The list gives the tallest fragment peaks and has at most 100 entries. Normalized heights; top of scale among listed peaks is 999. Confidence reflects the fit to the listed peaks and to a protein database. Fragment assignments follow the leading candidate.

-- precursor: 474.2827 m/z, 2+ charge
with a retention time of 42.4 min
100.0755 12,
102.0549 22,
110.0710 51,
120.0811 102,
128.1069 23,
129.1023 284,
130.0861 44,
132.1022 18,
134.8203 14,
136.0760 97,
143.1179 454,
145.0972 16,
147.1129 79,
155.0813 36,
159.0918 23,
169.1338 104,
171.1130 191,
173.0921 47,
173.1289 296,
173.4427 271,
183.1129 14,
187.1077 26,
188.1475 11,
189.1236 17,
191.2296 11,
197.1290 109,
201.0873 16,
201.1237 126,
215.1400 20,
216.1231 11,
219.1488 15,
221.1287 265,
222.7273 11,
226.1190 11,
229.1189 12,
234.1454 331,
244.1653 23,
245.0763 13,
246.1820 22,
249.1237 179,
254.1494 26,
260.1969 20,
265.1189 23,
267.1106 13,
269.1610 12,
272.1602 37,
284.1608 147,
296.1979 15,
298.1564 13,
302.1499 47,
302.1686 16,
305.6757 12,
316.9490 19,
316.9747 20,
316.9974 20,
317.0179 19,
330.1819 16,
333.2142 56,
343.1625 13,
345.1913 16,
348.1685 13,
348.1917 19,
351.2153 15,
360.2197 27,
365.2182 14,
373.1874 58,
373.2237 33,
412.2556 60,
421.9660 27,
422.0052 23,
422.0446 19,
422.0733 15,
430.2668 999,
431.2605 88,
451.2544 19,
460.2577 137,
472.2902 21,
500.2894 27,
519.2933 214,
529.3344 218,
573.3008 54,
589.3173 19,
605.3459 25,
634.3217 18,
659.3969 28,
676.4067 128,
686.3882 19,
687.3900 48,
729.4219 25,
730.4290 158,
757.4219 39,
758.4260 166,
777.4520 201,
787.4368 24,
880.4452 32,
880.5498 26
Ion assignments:
430.2668	y4
143.1179	a2
234.1454	y2
173.1289	int(VT-CO)
129.1023	y1-H2O
221.1287	int(TF-CO)
529.3344	y5
777.4520	y7
171.1130	b2
249.1237	int(TF)
284.1608	int(PVS)
676.4067	y6
201.1237	int(VT)
197.1290	int(VP)
169.1338	int(VP-CO)
120.0811	immonium F
147.1129	y1
412.2556	y4-H2O
333.2142	y3
130.0861	y1-NH3
272.1602	b3
500.2894	b5-H2O
187.1077	int(VS)
254.1494	b3-H2O
244.1653	a3
348.1917	int(VTF)
330.1819	int(VTF-H2O)
296.1979	int(VPV)
183.1129	int(VT-H2O)
Rank 1: AVTFVPVSK (confident, 99%)
Theoretical neutral mass: 946.5488 Da | Backbone bonds with an ion: 7 of 8 | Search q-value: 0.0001 | Protein's organism: Homo sapiens | Observed mass: 946.551 Da | Residues the ladder does not order: A1-V2

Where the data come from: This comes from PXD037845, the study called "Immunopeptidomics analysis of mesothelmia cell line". Source organism: Homo sapiens. Proteolytic digestion was not part of the sample preparation. Acquisition instrument: Orbitrap Fusion.